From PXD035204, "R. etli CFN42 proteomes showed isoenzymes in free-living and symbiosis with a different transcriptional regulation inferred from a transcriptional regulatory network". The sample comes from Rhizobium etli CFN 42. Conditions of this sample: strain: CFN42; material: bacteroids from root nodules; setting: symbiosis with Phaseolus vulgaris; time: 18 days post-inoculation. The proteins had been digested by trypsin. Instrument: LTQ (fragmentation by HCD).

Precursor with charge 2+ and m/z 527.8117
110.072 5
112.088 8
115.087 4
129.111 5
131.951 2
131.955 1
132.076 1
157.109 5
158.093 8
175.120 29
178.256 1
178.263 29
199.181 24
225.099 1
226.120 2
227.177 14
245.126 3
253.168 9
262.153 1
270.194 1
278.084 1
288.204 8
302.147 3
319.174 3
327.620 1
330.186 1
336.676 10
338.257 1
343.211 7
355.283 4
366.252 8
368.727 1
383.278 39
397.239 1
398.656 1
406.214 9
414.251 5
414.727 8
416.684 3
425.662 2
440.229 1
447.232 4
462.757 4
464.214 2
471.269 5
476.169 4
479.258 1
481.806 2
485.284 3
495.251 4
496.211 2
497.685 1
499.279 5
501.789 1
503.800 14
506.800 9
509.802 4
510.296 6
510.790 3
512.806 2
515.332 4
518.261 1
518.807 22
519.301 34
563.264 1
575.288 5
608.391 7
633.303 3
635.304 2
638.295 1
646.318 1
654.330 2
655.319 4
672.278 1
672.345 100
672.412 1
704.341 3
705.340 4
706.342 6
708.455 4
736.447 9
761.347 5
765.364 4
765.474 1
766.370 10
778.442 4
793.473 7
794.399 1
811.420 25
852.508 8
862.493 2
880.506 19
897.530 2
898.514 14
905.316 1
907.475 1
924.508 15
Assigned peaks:
- 175.120: y1
- 262.153: y2
- 319.174: y3
- 447.232: y4
- 575.288: y5
- 672.345: y6
- 336.676: y6^2
- 414.727: y7^2
- 471.269: y8^2
- 227.177: b2
- 383.278: b3
- 608.391: b5
- 736.447: b6
- 368.727: b6^2
- 793.473: b7
- 397.239: b7^2
- 880.506: b8
- 157.109: y1-18
- 158.093: y1-17
- 245.126: y2-17
- 302.147: y3-17
- 654.330: y6-18
- 655.319: y6-17
- 811.420: y7-17
- 406.214: y7-17^2
- 924.508: y8-17
- 462.757: y8-17^2
- 366.252: b3-17
- 862.493: b8-18
- 199.181: a2
- 355.283: a3
- 708.455: a6
- 765.474: a7
- 852.508: a8
- 518.807: p-18^2
- 519.301: p-17^2
- 226.120: internal-PQ
- 270.194: internal-LR
- 112.088: immonium R-17
Top candidate: ILRPQQGSR [99%]
Modifications: none; Formula: C44H79N17O13; Theoretical neutral mass: 1053.6043 Da; Intensity explained: 67%; Backbone bonds with an ion: 8 of 8; Protein match: Hemolysin protein (RHE_CH00373, Q2KD91); Protein positions: 44-52; Precursor neutral mass: 1053.609 Da